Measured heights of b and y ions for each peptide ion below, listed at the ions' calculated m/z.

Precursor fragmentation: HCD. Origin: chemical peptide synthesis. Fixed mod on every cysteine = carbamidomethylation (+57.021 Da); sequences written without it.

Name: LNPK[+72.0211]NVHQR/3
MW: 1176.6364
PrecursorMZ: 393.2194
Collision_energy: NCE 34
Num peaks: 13
175.119 32 y1
220.622 6 y3^2
228.134 17 b2
270.156 2 y4^2
303.178 34 y2
327.178 4 y5^2
427.236 15 y6^2
440.236 45 y3
475.762 31 y7^2
539.305 26 y4
653.348 100 y5
853.464 62 y6
950.517 1 y7

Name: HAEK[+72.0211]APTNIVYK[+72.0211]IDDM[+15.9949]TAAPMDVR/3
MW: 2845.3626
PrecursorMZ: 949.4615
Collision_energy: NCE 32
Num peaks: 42
175.119 33 y1
209.103 10 b2
269.635 1 b4^2
274.187 79 y2
309.157 2 y5^2
338.146 4 b3
380.195 5 y7^2
389.214 10 y3
461.225 33 b8^2
517.767 35 b9^2
538.262 24 b4
567.301 6 b10^2
609.299 47 b5
617.308 100 y5
648.833 2 b11^2
675.805 3 y12^2
688.345 29 y6
706.352 3 b6
748.891 5 b12^2
759.382 19 y7
775.863 22 y13^2
805.433 1 b13^2
857.395 6 y14^2
860.429 14 y8
921.442 28 b8
963.471 1 y16^2
1007.465 20 y9
1034.526 25 b9
1071.016 1 y18^2
1115.538 2 b19^2
1119.543 2 y19^2
1122.492 6 y10
1133.595 36 b10
1237.519 28 y11
1296.658 15 b11
1336.633 1 b23^2
1350.603 12 y12
1496.774 9 b12
1609.858 1 b13
1713.782 2 y14
1724.885 3 b14
1839.912 1 b15

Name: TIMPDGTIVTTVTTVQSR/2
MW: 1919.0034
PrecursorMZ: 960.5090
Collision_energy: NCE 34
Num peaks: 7
175.119 100 y1
215.139 58 b2
891.489 35 y8
992.537 69 y9
1091.605 62 y10
1362.759 42 y13
1574.838 37 y15

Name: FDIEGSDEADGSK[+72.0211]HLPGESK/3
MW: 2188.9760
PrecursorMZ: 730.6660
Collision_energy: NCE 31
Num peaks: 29
147.113 26 y1
234.145 44 y2
263.103 75 b2
363.187 4 y3
376.187 20 b3
420.209 6 y4
484.264 1 y8^2
505.229 7 b4
517.262 100 y5
556.291 8 y10^2
613.804 11 y11^2
630.346 21 y6
649.283 1 b6
649.323 5 y12^2
713.844 11 y13^2
764.310 1 b7
767.405 5 y7
771.358 14 y14^2
814.874 15 y15^2
843.384 61 y16^2
907.906 26 y17^2
964.448 9 y18^2
1021.961 2 y19^2
1022.443 6 b19^2
1054.553 3 y9
1079.416 1 b10
1111.574 15 y10
1226.601 15 y11
1297.638 6 y12

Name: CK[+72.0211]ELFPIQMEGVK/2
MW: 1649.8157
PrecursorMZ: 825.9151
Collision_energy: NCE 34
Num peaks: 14
147.113 18 y1
246.181 2 y2
303.203 10 y3
432.245 12 y4
451.244 1 y8^2
563.286 20 y5
691.344 19 y6
804.428 10 y7
901.481 100 y8
960.486 2 b7
1048.550 44 y9
1088.544 6 b8
1161.634 22 y10
1290.676 31 y11